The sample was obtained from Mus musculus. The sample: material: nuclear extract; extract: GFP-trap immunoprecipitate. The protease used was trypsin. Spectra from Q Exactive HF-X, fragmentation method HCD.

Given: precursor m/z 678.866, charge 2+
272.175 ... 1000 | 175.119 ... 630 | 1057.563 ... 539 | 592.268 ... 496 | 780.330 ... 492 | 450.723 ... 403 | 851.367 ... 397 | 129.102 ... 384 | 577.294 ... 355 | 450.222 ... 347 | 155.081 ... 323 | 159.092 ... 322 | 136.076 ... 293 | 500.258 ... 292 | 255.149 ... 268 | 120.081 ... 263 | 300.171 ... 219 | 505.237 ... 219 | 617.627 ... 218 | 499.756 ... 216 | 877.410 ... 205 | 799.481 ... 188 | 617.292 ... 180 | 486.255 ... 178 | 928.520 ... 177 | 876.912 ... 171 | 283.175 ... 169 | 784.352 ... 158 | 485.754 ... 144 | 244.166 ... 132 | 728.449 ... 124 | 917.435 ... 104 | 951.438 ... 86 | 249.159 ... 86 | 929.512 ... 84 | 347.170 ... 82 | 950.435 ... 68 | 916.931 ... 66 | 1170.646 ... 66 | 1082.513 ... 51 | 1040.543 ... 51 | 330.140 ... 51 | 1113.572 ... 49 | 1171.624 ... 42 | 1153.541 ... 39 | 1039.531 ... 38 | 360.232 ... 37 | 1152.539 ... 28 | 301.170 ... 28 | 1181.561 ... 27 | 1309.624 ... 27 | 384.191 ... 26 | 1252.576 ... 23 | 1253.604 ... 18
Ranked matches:
- WIEEAQLSRPK (99%)
Mods: none
Monoisotopic mass: 1355.7197 Da
From protein: Zinc finger protein ZIC 3 (Zic3, Q62521)
Protein positions: 254-264
Taxon: Mus musculus
Residues whose order the peaks leave open: A5-R9, P10-K11
Assigned peaks:
129.102,y1-18
159.092,Imm-W
244.166,y2
272.175,a2
300.171,b2
799.481,y7
928.520,y8
1040.543,y9-17
1057.563,y9
1113.572,b9
1170.646,y10